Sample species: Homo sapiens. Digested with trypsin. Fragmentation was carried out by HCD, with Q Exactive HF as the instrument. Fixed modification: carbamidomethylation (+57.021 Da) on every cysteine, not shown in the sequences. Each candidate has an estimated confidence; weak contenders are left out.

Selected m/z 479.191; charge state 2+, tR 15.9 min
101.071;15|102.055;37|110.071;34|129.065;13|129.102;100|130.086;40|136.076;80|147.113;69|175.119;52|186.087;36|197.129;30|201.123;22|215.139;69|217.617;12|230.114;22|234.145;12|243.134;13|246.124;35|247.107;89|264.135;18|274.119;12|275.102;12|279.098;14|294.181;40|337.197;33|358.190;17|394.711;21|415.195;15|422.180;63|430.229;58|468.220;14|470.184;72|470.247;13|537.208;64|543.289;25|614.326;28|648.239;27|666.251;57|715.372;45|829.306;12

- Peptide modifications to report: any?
  No, none to report.

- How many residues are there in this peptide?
  7 residues in total.

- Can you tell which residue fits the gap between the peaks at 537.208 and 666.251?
  Subtraction gives 129.043, which matches the residue mass of glutamate (E) (129.043).

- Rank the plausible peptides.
  QYEDSCR - 99%

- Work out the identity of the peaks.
  imm. Y = 136.076, precursor-H2O++ = 470.184, y4 = 537.208, y3 = 422.180, y5 = 666.251, y1 = 175.119, imm. E = 102.055, y5-H2O = 648.239, a2 = 264.135, a1 = 101.071, y6 = 829.306, b2-H2O = 274.119, b2-NH3 = 275.102

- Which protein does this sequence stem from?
  Probable phospholipid-transporting ATPase IIA (ATP9A, O75110), residues 487 to 493.

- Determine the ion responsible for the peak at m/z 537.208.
  m/z 537.208 is identified as y4, representing the last 4 residues (DSCR), charge 1+.

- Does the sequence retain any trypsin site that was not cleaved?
  Zero missed sites.

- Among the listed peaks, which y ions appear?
  y1, y3, y4, y5 and y6.